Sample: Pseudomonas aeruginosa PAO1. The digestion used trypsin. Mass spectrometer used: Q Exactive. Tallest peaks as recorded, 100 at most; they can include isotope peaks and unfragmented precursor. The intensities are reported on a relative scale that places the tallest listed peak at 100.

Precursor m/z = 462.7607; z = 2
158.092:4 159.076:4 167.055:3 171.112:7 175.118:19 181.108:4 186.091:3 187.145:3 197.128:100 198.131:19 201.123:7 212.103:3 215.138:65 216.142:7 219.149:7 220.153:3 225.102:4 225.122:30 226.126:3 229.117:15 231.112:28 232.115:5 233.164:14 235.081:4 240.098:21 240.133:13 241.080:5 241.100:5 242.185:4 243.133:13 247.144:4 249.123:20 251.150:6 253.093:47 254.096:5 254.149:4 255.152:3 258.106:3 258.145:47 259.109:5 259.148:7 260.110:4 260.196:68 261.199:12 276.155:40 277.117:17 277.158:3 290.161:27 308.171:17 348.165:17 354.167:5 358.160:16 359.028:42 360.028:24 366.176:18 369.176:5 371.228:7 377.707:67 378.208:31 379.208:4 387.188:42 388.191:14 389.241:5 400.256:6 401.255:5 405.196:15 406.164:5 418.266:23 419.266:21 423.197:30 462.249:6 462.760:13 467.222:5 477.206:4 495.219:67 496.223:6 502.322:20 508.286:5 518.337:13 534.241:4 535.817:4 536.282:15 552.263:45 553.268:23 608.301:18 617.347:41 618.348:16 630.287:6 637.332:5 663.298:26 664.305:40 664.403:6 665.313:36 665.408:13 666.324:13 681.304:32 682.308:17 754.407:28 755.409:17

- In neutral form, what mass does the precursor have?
  Result 923.507 Da; calc: (m/z − 1.00728) × 2.

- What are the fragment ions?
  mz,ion
171.112,b2
212.103,b4++
242.185,y2-H2O
260.196,y2
261.199,y2 M+1
290.161,b3-H2O
308.171,b3
358.160,int DLE
366.176,int IHD
371.228,y3-H2O
377.707,y6++
378.208,y6++ M+1
389.241,y3
423.197,b4
462.760,prec++
495.219,int HDLE
496.223,int HDLE M+1
502.322,y4
508.286,a5
536.282,b5
617.347,y5
618.348,y5 M+1
754.407,y6
755.409,y6 M+1

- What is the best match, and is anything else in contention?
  {"GIHDLELK": "99%"}

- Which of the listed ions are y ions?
  y2, y3, y4, y5 and y6.

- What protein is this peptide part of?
  DUF1302 domain-containing protein (PA3923, Q9HX90), residues 93 to 100 (shared; other genes: 1).

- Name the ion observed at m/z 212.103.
  Ion b4++ is the peak at m/z 212.103: the first 4 residues (GIHD), charge 2+.

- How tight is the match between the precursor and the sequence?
  Computed m/z 462.7611, giving -0.8 ppm error.